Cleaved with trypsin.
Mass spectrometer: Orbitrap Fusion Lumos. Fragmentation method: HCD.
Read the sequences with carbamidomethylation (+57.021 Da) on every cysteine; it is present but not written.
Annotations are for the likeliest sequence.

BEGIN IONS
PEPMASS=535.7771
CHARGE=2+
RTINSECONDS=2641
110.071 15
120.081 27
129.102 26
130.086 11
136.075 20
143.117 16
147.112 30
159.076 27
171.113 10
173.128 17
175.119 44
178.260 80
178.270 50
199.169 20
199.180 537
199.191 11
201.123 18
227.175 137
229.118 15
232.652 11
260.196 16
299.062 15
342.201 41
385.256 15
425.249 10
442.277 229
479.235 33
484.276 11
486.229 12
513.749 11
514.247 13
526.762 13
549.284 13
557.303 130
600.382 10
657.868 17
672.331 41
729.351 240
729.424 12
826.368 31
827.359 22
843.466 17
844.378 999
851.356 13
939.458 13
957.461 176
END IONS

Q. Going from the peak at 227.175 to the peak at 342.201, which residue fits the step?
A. It works out to 115.026, which fits aspartate (D) (residue mass 115.027).

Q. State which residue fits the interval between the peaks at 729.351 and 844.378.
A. Gap 115.027: aspartate (D), residue mass 115.027.

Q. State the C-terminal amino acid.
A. Arginine (R).

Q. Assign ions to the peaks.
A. y1 = 175.119 | a2 = 199.180 | int LD-CO = 201.123 | b2 = 227.175 | int LD = 229.118 | b3 = 342.201 | y3 = 385.256 | y4-NH3 = 425.249 | y4 = 442.277 | y9 2+ = 479.235 | b5 = 514.247 | y5 = 557.303 | y6 = 672.331 | y7 = 729.351 | y8-H2O = 826.368 | y8-NH3 = 827.359 | y8 = 844.378 | y9-H2O = 939.458 | y9 = 957.461

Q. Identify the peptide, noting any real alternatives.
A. LLDGDDGPLR
Confidence in the match: 0.99

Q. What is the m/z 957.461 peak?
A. The peak at m/z 957.461 is the ion y9, which here means the last 9 residues (LDGDDGPLR), charge 1+.

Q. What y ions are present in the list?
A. y1, y3, y4, y5, y6, y7, y8 and y9.

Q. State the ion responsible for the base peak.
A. What appears at m/z 844.378 is y8, namely the last 8 residues (DGDDGPLR), charge 1+.

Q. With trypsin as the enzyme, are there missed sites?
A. The peptide contains none.